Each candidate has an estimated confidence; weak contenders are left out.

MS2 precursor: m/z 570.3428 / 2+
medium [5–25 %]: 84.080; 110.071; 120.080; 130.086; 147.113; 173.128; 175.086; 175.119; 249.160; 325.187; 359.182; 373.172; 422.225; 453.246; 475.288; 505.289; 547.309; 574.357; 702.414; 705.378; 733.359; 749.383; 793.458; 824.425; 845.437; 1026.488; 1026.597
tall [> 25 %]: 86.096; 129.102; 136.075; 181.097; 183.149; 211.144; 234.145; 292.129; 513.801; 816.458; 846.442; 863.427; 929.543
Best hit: LPLNQVGAISK
Confidence: confident, 99%
Modifications: none
Explained intensity: 57%
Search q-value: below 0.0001
Organism: Prevotella intermedia
Measured neutral mass: 1138.671 Da
Residues whose order the peaks leave open: G7-A8
Peak labels: {"K-NH3 immonium": 84.080, "L/I immonium": 86.096, "y1-H2O": 129.102, "y1-NH3": 130.086, "y1": 147.113, "a2": 183.149, "b2": 211.144, "y2": 234.145, "internal-PLN": 325.187, "internal-PLNQ": 453.246, "y5": 475.288, "y10-NH3++": 505.289, "y10++": 513.801, "y6": 574.357, "y7": 702.414, "b8": 793.458, "y8": 816.458, "y9": 929.543, "y10": 1026.597}

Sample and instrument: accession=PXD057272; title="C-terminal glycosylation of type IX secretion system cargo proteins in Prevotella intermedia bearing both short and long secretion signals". Species: Prevotella intermedia ATCC 25611 = DSM 20706. Sample details: strain: ATCC 25611; medium: brain-heart infusion and tryptic soy broth with hemin, vitamin K and cysteine; time: 24 h growth. Cleavage enzyme: trypsin. Spectra were acquired on Orbitrap Fusion Lumos.